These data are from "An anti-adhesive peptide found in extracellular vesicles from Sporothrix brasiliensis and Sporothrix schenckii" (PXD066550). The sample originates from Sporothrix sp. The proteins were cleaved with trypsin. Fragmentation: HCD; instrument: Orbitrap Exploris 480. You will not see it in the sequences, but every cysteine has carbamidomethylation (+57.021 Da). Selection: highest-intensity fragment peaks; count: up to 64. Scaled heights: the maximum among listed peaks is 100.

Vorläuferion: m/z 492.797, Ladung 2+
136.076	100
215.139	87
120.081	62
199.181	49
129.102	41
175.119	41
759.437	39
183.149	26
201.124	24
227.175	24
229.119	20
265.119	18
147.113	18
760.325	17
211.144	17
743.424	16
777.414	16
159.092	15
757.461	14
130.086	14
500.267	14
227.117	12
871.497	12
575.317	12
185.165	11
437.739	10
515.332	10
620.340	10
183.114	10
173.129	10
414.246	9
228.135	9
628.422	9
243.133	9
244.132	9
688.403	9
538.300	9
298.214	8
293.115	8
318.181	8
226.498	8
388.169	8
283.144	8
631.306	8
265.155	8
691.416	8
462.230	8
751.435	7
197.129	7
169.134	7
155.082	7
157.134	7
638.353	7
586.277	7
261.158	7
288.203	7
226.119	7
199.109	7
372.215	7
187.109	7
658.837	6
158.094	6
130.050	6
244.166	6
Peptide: LNELNLIR, strong
Modified residues: none
Monoisotopic mass: 983.5764 Da
Bond coverage: 6 of 7
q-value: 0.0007
Precursor neutral mass: 983.579 Da
Stretches of unproven order: N5-L6
Identified fragments:
136.076	100 [unassigned]
215.139	87 [unassigned]
120.081	62 [unassigned]
199.181	49 [unassigned]
129.102	41 [unassigned]
175.119	41 [y1+]
759.437	39 [unassigned]
183.149	26 [unassigned]
201.124	24 [unassigned]
227.175	24 [unassigned]
229.119	20 [unassigned]
265.119	18 [unassigned]
147.113	18 [unassigned]
760.325	17 [unassigned]
211.144	17 [unassigned]
743.424	16 [unassigned]
777.414	16 [unassigned]
159.092	15 [unassigned]
757.461	14 [y6+]
130.086	14 [unassigned]
500.267	14 [unassigned]
227.117	12 [unassigned]
871.497	12 [y7+]
575.317	12 [unassigned]
185.165	11 [unassigned]
437.739	10 [unassigned]
515.332	10 [y4+]
620.340	10 [unassigned]
183.114	10 [unassigned]
173.129	10 [unassigned]
414.246	9 [unassigned]
228.135	9 [b2+]
628.422	9 [y5+]
243.133	9 [unassigned]
244.132	9 [unassigned]
688.403	9 [unassigned]
538.300	9 [unassigned]
298.214	8 [unassigned]
293.115	8 [unassigned]
318.181	8 [unassigned]
226.498	8 [unassigned]
388.169	8 [unassigned]
283.144	8 [unassigned]
631.306	8 [unassigned]
265.155	8 [unassigned]
691.416	8 [unassigned]
462.230	8 [unassigned]
751.435	7 [unassigned]
197.129	7 [unassigned]
169.134	7 [unassigned]
155.082	7 [unassigned]
157.134	7 [unassigned]
638.353	7 [unassigned]
586.277	7 [unassigned]
261.158	7 [unassigned]
288.203	7 [y2+]
226.119	7 [unassigned]
199.109	7 [unassigned]
372.215	7 [unassigned]
187.109	7 [unassigned]
658.837	6 [unassigned]
158.094	6 [y1-NH3+]
130.050	6 [unassigned]
244.166	6 [unassigned]